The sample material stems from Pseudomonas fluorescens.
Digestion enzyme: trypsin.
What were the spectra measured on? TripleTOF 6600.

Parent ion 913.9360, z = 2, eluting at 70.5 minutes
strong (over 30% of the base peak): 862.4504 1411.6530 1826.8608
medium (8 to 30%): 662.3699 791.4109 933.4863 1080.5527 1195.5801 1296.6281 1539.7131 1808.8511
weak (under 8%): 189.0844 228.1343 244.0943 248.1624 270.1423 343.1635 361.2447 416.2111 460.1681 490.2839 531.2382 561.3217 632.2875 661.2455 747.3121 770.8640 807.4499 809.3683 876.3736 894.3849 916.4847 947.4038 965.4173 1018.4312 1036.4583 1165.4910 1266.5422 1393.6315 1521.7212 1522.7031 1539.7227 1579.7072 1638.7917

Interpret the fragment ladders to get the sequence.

Taking the precursor at m/z 913.9360 with its charge of 2+, we get a neutral mass of 1825.857 Da.

Start at 19.018 (water plus a proton) and follow the y series from the C-terminus:
y2 248.1624: +229.1446 = a gap that could be K + T
y3 361.2447: +113.0823 = L/I
y4 490.2839: +129.0392 = E
y5 561.3217: +71.0378 = A
y6 662.3699: +101.0482 = T
y7 791.4109: +129.0410 = E
y8 862.4504: +71.0395 = A
y9 933.4863: +71.0359 = A
y10 1080.5527: +147.0664 = F
y11 1195.5801: +115.0274 = D
y12 1296.6281: +101.0480 = T
y13 1411.6530: +115.0249 = D
y14 1539.7131: +128.0601 = Q
y15 1638.7917: +99.0786 = V
The gap from the last y ion to the whole peptide (MH+) is 188.07, which corresponds to a gap that could be G + M, or S + T

b ions, from the N-terminus, starting at a proton (1.007):
b2 189.0844: +188.0771 = a gap that could be G + M, or S + T
b4 416.2111: +227.1267 = a gap that could be A + R, or L/I + N, or Q + V
b5 531.2382: +115.0271 = D
b6 632.2875: +101.0493 = T
b7 747.3121: +115.0246 = D
b8 894.3849: +147.0728 = F
b9 965.4173: +71.0324 = A
b10 1036.4583: +71.0410 = A
b11 1165.4910: +129.0327 = E
b12 1266.5422: +101.0512 = T
b ion 1579.7072: +313.1650 = a gap that this step does not resolve
Spacing between the final b ion and MH+ minus water: 229.15 = a gap that could be K + T

So far the sequence reads [gap 188.0771]VQDTDFAAETAEL[gap 229.1446], with masses in place of the unread parts. Each L may be isoleucine.

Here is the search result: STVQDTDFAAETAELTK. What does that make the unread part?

ST weighs 188.080, for the gap of 188.0771.
TK weighs 229.143, for the gap of 229.1446.
Total: 1825.858 Da calculated, 1825.857 Da from the precursor.

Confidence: 99%
Peaks accounted for: y2 (248.1624), y3 (361.2447), y4 (490.2839), y5 (561.3217), y6 (662.3699), y7 (791.4109), y8 (862.4504), y9 (933.4863), y10 (1080.5527), y11 (1195.5801), y12 (1296.6281), y13 (1411.6530), y14 (1539.7131), y15 (1638.7917), b2 (189.0844), b4 (416.2111), b5 (531.2382), b6 (632.2875), b7 (747.3121), b8 (894.3849), b9 (965.4173), b10 (1036.4583), b11 (1165.4910), b12 (1266.5422), b15 (1579.7072), y13-H2O (1393.6315), b3-H2O (270.1423), b8-H2O (876.3736), b9-H2O (947.4038), p (1826.8608), int VQ (228.1343), int QD (244.0943), int QDTD (460.1681)